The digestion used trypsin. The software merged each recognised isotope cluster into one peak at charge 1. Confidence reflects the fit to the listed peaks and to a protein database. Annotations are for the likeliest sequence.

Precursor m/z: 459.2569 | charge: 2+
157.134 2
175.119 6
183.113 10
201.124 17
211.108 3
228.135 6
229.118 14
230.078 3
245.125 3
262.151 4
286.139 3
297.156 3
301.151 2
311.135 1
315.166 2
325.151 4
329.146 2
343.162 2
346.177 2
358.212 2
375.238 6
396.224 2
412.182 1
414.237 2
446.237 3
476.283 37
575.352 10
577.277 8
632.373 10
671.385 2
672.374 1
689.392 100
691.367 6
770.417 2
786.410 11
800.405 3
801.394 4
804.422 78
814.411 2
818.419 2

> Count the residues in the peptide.
Its length is 9 residues.

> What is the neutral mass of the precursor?
916.499 Da, which is the difference m/z − 1.00728 multiplied by 2.

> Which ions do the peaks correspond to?
y1+	175.119
y2+	262.151
y3+	375.238
y4+	476.283
y5+	575.352
y6+	632.373
y7+	689.392
y8+	804.422
b2+	229.118
b3+	286.139
b4+	343.162
y2-NH3+	245.125
y3-NH3+	358.212
y7-H2O+	671.385
y7-NH3+	672.374
y8-H2O+	786.410
b2-H2O+	211.108
b4-H2O+	325.151
a2+	201.124
a4+	315.166
int(DGG)	230.078
int(DGGV)	329.146

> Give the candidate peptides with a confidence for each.
LDGGVTLSR
Probability correct: 0.99

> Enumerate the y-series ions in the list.
y1, y2, y3, y4, y5, y6, y7 and y8.

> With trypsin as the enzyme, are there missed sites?
Missed sites: 0.